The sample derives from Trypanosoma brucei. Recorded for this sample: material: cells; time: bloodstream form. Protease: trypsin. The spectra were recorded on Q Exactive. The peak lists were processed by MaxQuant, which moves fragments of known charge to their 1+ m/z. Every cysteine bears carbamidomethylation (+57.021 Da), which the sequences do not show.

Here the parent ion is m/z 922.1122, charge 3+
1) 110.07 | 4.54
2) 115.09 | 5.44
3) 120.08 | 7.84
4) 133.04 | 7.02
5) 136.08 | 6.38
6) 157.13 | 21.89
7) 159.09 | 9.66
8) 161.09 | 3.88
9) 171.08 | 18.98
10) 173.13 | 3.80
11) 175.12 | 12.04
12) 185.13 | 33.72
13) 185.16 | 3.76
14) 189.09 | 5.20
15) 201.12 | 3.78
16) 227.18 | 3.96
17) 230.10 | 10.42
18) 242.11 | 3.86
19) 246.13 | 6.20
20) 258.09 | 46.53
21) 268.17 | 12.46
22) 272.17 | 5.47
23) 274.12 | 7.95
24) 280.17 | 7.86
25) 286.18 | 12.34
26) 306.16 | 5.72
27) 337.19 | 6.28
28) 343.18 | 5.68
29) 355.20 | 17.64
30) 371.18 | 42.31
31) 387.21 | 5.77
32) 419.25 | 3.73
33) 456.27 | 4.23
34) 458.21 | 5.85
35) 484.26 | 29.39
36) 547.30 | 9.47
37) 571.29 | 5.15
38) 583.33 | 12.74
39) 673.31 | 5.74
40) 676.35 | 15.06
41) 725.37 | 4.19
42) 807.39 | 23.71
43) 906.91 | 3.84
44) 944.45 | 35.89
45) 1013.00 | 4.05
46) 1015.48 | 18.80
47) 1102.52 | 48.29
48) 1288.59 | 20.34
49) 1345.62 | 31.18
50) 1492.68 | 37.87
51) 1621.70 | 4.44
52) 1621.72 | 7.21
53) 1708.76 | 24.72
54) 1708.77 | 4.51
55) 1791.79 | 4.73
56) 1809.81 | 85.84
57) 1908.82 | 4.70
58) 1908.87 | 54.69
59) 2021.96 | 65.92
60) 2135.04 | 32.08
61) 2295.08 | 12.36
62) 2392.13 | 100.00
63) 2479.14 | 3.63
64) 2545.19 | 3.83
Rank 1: LATSPCILVTSEFGWSAHMEQIMR (prob. 99%)
Error: -1.3 ppm | Cleavages seen: 22 of 23 | Source protein: Heat shock protein 83 (HSP83, P12861) | Residues whose order the peaks leave open: L1-A2
Fragment matches:
* 110.07 = imm. H
* 120.08 = imm. F
* 133.04 = imm. C(cam)
* 157.13 = a2
* 159.09 = imm. W
* 161.09 = int(TS-CO)
* 171.08 = int(TS-H2O)
* 173.13 = int(VT-CO)
* 175.12 = y1
* 185.13 = b2
* 189.09 = int(TS)
* 201.12 = int(VT)
* 227.18 = int(IL)
* 230.10 = int(PC-CO)
* 246.13 = int(CI-CO)
* 258.09 = int(PC)
* 268.17 = b3-H2O
* 274.12 = int(CI)
* 286.18 = b3
* 306.16 = y2
* 355.20 = b4-H2O
* 371.18 = int(PCI)
* 387.21 = int(CIL)
* 419.25 = y3
* 458.21 = int(SPCI)
* 484.26 = int(PCIL)
* 547.30 = y4
* 583.33 = int(PCILV)
* 673.31 = y11²⁺
* 676.35 = y5
* 725.37 = b7-H2O
* 807.39 = y6
* 944.45 = y7
* 1015.48 = y8
* 1102.52 = y9
* 1288.59 = y10
* 1345.62 = y11
* 1492.68 = y12
* 1621.72 = y13
* 1708.76 = y14
* 1791.79 = y15-H2O
* 1809.81 = y15
* 1908.87 = y16
* 2021.96 = y17
* 2135.04 = y18
* 2295.08 = y19
* 2392.13 = y20
* 2479.14 = y21